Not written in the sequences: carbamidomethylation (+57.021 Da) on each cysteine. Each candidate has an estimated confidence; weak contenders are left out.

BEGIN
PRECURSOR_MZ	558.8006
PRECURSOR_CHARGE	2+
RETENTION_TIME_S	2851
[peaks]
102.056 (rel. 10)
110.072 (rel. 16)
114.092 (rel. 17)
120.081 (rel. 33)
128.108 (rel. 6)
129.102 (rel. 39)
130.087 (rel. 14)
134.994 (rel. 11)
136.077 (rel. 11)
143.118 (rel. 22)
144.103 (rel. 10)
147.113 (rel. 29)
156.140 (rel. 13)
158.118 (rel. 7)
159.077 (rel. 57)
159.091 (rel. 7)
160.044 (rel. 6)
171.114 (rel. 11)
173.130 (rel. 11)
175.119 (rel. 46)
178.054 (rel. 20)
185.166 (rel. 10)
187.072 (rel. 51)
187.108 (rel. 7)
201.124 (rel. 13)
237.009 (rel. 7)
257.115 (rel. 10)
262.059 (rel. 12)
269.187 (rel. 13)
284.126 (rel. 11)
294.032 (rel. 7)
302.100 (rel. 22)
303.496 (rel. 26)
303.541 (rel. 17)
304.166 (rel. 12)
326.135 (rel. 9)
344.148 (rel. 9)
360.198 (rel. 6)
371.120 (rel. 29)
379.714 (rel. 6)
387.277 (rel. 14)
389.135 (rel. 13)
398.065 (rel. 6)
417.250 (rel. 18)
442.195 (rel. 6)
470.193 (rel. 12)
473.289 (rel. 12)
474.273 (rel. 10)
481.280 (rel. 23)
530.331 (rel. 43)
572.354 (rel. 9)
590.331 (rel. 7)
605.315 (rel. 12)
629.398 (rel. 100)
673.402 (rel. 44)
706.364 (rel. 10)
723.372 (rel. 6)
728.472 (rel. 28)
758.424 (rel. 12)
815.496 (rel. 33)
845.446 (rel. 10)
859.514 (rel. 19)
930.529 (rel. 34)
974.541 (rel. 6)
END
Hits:
1. DADSVVLLER (high)
Modifications: none | Molecular formula: C47H81N13O18 | Calculated monoisotopic mass: 1115.5823 Da | Error: +3.9 ppm | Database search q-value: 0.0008 | Source protein: 2-C-methyl-D-erythritol 2,4-cyclodiphosphate synthase (ispF, A0ABT6T9V0) | Residues: 71-80 | Neutral mass: 1115.587 Da
Ions assigned:
m/z 102.056: immonium E
m/z 159.077: a2+
m/z 175.119: y1+
m/z 187.072: b2+
m/z 187.108: internal-SV
m/z 302.100: b3+
m/z 304.166: y2+
m/z 371.120: b4-H2O+
m/z 389.135: b4+
m/z 417.250: y3+
m/z 470.193: b5-H2O+
m/z 530.331: y4+
m/z 629.398: y5+
m/z 728.472: y6+
m/z 815.496: y7+
m/z 930.529: y8+

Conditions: The sample under study is from Cohnella sp. Recorded for this sample: strain: 56 VKM B-36720; genome: JAZDQE000000000; material: culture supernatant (secretome); extract: in-gel tryptic digest. Protease used: trypsin. Mass spectrometer Q Exactive HF, fragmentation HCD.